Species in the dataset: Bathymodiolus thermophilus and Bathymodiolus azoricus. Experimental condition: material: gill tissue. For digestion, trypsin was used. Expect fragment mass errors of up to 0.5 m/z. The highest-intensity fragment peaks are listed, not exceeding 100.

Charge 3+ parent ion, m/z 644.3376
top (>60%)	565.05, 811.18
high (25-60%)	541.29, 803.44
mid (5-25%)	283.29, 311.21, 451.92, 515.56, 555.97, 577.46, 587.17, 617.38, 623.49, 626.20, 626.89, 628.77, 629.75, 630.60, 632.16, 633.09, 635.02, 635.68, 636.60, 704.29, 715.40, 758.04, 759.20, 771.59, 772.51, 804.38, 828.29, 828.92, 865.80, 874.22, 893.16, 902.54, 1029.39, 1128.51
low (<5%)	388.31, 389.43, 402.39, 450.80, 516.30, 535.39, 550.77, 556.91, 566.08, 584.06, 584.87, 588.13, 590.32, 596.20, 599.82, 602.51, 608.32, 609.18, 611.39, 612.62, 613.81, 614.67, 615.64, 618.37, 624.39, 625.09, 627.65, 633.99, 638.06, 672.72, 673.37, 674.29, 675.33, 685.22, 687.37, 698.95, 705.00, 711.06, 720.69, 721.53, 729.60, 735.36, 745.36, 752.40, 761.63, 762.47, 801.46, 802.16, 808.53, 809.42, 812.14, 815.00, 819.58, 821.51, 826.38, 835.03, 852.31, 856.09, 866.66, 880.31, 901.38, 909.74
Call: KMVESEVPEVWDILEK
Certainty: 90%
Modified residues: none
Elemental formula: C87H139N19O28S
Monoisotopic mass: 1929.9758 Da
Precursor error: +7.9 ppm
Intensity explained: 28%
Bonds covered: 5 of 15
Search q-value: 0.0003
Order not shown by the fragments: K1-E6, V7-P8, V10-W11, D12-L14, E15-K16
Peaks accounted for: {"y9 2+ or b10 2+": 565.05, "y6 or b7": 803.44, "y5": 617.38, "b15 2+ or y15-H2O 2+": 893.16, "b10-H2O 2+ or y9-H2O 2+": 555.97, "y9 or b10": 1128.51, "b14 2+": 828.92, "b6": 704.29, "y7": 902.54, "y8 2+": 516.30, "y5 M+1": 618.37}